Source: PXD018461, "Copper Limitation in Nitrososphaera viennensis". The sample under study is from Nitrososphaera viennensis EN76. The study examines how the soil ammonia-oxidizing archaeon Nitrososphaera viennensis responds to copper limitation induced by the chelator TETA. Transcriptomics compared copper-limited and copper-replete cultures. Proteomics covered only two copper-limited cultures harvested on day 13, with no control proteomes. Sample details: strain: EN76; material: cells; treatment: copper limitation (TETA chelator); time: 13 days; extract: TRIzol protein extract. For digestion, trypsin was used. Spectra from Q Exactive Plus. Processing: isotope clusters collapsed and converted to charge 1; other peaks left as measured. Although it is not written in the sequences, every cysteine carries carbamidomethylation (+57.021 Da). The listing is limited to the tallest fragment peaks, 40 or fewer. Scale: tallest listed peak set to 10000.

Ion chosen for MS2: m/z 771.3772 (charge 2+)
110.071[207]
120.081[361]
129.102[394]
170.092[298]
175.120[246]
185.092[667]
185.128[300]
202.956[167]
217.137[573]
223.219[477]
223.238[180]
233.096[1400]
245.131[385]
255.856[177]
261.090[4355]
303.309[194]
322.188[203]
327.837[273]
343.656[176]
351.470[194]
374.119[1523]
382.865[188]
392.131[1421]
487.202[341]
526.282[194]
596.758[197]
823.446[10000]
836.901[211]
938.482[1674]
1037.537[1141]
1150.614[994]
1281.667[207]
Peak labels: {"175.120": "y1+", "322.188": "y2+", "526.282": "y4+", "823.446": "y7+", "938.482": "y8+", "1037.537": "y9+", "1150.614": "y10+", "1281.667": "y11+", "261.090": "b2+", "392.131": "b3+", "374.119": "b3-H2O+", "487.202": "b4-H2O+", "233.096": "a2+", "185.092": "int(PS)", "217.137": "int(ML-CO)", "245.131": "int(ML)", "120.081": "imm. F"}
Peptide call: EMMLVDPSIGFFR
Assignment confidence: 0.99
PTMs: none
Formula: C70H108N16O19S2
Mass error: -1.3 ppm
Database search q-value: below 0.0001
Species: Nitrososphaera viennensis
Measured neutral mass: 1540.740 Da
Residues the ladder does not order: E1-M2, P7-I9, G10-F11